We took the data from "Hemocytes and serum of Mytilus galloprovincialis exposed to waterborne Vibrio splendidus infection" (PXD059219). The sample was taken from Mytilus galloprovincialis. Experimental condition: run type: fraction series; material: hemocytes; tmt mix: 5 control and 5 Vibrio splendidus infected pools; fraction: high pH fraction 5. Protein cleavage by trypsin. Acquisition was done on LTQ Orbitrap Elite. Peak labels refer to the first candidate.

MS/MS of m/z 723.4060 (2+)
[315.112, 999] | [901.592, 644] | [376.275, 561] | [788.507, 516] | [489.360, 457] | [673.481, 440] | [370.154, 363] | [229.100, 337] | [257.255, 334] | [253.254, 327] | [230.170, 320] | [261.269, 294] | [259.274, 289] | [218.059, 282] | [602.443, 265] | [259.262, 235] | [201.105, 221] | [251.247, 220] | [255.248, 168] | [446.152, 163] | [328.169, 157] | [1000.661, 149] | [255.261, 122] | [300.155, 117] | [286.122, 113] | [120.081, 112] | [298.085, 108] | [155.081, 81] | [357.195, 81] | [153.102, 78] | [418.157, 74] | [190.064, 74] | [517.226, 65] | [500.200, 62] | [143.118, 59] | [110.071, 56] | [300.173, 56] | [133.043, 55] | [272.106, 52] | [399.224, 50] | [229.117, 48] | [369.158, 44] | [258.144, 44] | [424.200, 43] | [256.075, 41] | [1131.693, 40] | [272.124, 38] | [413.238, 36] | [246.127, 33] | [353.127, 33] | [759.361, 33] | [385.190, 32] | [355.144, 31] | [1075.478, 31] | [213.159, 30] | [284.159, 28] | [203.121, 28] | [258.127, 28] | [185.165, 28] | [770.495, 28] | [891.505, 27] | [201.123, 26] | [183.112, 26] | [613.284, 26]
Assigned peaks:
- b_3, 315.112
- y_6, 901.592
- y_1, 376.275
- y_5, 788.507
- y_2, 489.360
- y_4, 673.481
- internal PM, 229.100
- cleaved tag, 230.170
- b_2, 218.059
- y_3, 602.443
- internal PM-CO, 201.105
- b_4, 446.152
- internal PMV, 328.169
- y_7, 1000.661
- internal LDA, 300.155
- internal GPM, 286.122
- internal GP, 155.081
- a_4, 418.157
- a_2, 190.064
- a_1, 133.043
- internal VLDA, 399.224
- internal LD, 229.117
- y_8, 1131.693
- internal LDAL, 413.238
- internal GPMV, 385.190
- internal VL, 213.159
- internal VL-CO, 185.165
- y_5-H2O, 770.495
- internal LD-CO, 201.123
Top candidate: C(+57.02)GPMVLDALIK(+229.16) (confidence 0.99)
PTMs: carbamidomethylation on C1 and a TMT 6/10/11-plex tag on K11
Chemical formula: C61[13C]4H113N14[15N]O17S2
Precursor mass error: -0.7 ppm
Explained intensity: 64%
Source protein: Succinate dehydrogenase [ubiquinone] iron-sulfur subunit, mitochondrial (MGAL_10B013957, A0A8B6BH70)
Location: 66-76
Order taken from the database: C1-G2